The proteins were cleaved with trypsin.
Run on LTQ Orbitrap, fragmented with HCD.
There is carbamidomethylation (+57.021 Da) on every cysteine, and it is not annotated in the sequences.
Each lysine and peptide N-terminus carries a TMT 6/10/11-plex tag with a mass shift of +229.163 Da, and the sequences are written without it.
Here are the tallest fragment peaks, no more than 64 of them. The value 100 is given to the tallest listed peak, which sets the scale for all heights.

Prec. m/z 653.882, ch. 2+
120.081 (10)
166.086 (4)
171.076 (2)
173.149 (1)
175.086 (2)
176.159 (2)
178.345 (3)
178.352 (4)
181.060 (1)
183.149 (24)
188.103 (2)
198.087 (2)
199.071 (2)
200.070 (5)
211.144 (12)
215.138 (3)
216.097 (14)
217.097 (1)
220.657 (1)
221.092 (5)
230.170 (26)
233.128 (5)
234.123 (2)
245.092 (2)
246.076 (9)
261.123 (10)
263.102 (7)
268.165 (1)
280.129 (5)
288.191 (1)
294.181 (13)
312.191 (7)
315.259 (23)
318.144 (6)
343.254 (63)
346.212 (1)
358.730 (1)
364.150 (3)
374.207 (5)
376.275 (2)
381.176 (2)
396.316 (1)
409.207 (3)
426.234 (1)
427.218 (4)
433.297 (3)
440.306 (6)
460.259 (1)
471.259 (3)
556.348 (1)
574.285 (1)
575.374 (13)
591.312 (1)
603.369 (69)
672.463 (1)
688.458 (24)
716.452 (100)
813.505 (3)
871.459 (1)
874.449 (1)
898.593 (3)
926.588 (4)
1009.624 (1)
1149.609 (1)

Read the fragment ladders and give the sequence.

Neutral precursor mass: 1305.749 Da, from m/z 653.882 at charge 2+.

Starting from water plus a proton (19.018), the y series reads from the C-terminus:
y1 166.086: +147.068 = F
y2 280.129: +114.043 = N
y3 381.176: +101.047 = T
y5 591.312: +210.136 = perhaps L/I + P (order unknown)
Subtract the last y ion from the whole peptide (MH+): 715.44 = perhaps E + K(+229.16), after taking off the terminal +229.16 (order unknown)

b ions: N-terminus first, starting mass one proton (1.007):
b1 343.254: +342.247 = L/I with the terminal +229.16
b2 440.306: +97.052 = P
b3 603.369: +163.063 = Y
b4 716.452: +113.083 = L/I
b5 813.505: +97.053 = P
b6 926.588: +113.083 = L/I
From the last b ion up to MH+ less water: 362.16 = an open gap

The matched sequence, IPYLPITNF, has a theoretical mass of 1305.754 Da. Note that the steps do not separate L from I.

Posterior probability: 99%
Ions assigned:
716.452: b(4)
603.369: b(3)
343.254: b(1)
230.170: intact tag
688.458: a(4)
183.149: internal-LP-CO
315.259: a(1)
216.097: internal-TN
294.181: internal-PIT-H2O
575.374: a(3)
211.144: internal-LP
120.081: F immonium
261.123: internal-PY
263.102: y(2)-NH3
312.191: internal-PIT
440.306: b(2)
374.207: internal-PYL
280.129: y(2)
233.128: internal-PY-CO
166.086: y(1)
926.588: b(6)
813.505: b(5)
364.150: y(3)-NH3
471.259: internal-PYLP
215.138: internal-IT
898.593: a(6)
188.103: internal-TN-CO
381.176: y(3)
198.087: internal-TN-H2O
426.234: internal-PITN
591.312: y(5)
574.285: y(5)-NH3
1009.624: b(7)-H2O